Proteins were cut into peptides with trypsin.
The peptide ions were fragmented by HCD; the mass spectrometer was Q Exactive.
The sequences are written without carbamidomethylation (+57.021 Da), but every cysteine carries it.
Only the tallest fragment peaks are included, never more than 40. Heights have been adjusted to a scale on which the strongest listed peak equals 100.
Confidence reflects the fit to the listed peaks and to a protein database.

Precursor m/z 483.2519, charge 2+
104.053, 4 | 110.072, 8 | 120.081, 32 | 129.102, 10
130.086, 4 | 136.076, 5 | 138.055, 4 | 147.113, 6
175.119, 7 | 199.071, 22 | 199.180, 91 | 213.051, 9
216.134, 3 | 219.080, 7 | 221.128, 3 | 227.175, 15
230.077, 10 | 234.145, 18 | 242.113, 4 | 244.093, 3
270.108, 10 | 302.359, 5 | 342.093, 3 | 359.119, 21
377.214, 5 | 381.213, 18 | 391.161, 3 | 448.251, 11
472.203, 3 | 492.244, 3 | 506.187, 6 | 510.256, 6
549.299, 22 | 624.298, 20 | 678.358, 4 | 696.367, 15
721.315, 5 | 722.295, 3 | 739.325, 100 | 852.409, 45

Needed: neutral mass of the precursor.
Neutral mass = 2 × (m/z − 1.00728) = 964.489 Da.

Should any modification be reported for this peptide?
No, nothing to report.

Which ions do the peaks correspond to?
imm. F = 120.081, y1-H2O = 129.102, y1-NH3 = 130.086, y1 = 147.113, a2 = 199.180, y2-H2O = 216.134, b2 = 227.175, int(DN) = 230.077, y2 = 234.145, int(NE) = 244.093, int(DNE) = 359.119, y3 = 381.213, int(NEF) = 391.161, int(LDNE) = 472.203, y4-H2O = 492.244, int(DNEF) = 506.187, y4 = 510.256, y5 = 624.298, y6-H2O = 721.315, y6-NH3 = 722.295, y6 = 739.325, y7 = 852.409

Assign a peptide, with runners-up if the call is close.
LLDNEFSK - very high

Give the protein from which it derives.
Bestrophin, RFP-TM, chloride channel (I8Y58_002738, A0AAN5KT92), residues 171 to 178; the same sequence is also encoded elsewhere (other genes: 5).

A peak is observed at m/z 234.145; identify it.
m/z 234.145 is identified as y2, representing the last 2 residues (SK), charge 1+.

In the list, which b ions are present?
b2.